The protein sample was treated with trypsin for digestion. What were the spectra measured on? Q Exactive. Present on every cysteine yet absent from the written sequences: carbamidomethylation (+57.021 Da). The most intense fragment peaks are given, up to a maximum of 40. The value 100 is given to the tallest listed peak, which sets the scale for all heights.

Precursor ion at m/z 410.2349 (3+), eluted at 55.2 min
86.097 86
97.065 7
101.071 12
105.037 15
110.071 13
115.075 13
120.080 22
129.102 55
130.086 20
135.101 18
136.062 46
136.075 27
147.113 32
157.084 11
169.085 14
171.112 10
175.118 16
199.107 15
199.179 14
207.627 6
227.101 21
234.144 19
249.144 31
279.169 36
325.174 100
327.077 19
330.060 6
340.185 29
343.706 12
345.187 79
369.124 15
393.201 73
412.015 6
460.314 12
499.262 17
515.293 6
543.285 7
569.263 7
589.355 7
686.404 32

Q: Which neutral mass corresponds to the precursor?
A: The value is 1227.683 Da, the product of (m/z − 1.00728) and 3.

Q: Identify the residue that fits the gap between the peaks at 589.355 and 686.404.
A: Observed 97.049, residue mass 97.053, matched to proline (P).

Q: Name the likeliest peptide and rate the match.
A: RSTPTPELISK - secure, 99%

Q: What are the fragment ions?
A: imm. L/I (86.097), y1-H2O (129.102), y1-NH3 (130.086), y1 (147.113), y2 (234.144), int(PEL) (340.185), y6²⁺ (343.706), b3 (345.187), y4 (460.314), a5 (515.293), b5 (543.285), y5 (589.355), y6 (686.404)

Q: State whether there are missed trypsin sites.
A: Uncut after R1; total 1.

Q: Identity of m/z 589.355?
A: Ion y5 is the peak at m/z 589.355: the last 5 residues (ELISK), charge 1+.